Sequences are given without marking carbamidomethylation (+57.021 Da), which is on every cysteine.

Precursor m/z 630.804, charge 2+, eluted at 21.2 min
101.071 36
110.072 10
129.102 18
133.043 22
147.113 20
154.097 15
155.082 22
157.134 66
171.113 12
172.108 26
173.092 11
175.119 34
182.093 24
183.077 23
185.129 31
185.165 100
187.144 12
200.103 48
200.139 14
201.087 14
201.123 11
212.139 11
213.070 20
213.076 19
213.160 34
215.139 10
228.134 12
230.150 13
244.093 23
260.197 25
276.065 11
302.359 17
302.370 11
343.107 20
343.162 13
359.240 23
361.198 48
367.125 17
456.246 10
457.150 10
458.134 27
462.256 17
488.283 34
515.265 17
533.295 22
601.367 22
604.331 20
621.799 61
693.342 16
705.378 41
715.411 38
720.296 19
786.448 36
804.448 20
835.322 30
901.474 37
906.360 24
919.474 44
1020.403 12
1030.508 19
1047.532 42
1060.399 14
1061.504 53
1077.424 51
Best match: QACDANIEALR
Posterior probability: 99%
Theoretical neutral mass: 1259.5928 Da | From protein: ATP-dependent Clp protease ATP-binding subunit ClpA (clpA, A0AAN5Q503) | Residues: 47-57 | Organism: Legionella pneumophila | Precursor neutral mass: 1259.593 Da | Peptide ends: one end was not made by the enzyme
Annotation: 101.071 = a1, 133.043 = immonium C(cam), 172.108 = a2, 175.119 = y1, 182.093 = b2-H2O, 183.077 = b2-NH3, 200.103 = b2, 343.107 = b3-NH3, 359.240 = y3, 457.150 = b4-H2O, 458.134 = b4-NH3, 488.283 = y4, 601.367 = y5, 621.799 = parent-H2O++, 715.411 = y6, 786.448 = y7, 901.474 = y8, 1061.504 = y9

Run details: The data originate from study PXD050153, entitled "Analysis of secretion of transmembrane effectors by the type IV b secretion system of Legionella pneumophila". Organism of origin: Legionella pneumophila. The peptides come from proteins digested with trypsin. Measured on Q Exactive (HCD).